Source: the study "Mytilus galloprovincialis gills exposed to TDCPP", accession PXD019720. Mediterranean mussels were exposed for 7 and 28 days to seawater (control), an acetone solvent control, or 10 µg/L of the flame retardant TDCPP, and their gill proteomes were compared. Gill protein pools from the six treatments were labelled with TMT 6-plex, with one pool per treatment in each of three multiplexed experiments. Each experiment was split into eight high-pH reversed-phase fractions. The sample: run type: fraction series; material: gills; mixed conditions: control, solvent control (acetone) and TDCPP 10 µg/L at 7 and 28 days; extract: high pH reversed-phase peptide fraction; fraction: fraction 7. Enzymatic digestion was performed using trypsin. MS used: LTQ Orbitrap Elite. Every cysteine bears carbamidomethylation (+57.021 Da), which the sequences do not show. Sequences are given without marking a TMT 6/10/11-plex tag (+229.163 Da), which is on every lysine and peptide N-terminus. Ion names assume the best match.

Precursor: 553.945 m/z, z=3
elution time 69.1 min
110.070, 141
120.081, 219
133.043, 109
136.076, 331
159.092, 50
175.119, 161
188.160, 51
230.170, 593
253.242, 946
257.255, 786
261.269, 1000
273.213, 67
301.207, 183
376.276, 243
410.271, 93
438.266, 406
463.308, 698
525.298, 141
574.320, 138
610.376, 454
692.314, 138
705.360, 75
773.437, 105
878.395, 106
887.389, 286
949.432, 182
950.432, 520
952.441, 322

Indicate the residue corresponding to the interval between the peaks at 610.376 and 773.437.
Measured gap 163.061 versus residue mass 163.063: a match to tyrosine (Y).

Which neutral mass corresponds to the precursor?
The neutral mass is 1658.813 Da, from (m/z − 1.00728) × 3.

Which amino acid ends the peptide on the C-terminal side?
Lysine, K.

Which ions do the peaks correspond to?
  376.28 y1
  463.31 y2
  610.38 y3
  773.44 y4
  301.21 b1
  438.27 b2
  525.30 b3
  887.39 b6
  273.21 a1
  410.27 a2
  110.07 imm(H)
  120.08 imm(F)
  133.04 imm(C(cam))
  136.08 imm(Y)
  230.17 tag ion

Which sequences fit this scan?
AHSCSDYFSK
Match confidence: 0.99
Next best: none

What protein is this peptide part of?
Uncharacterized protein (MGAL_10B002870, A0A8B6CS92), residues 51 to 60 (not unique: other genes encoding it, 1).

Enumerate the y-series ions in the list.
y1, y2, y3 and y4.

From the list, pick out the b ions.
b1, b2, b3 and b6.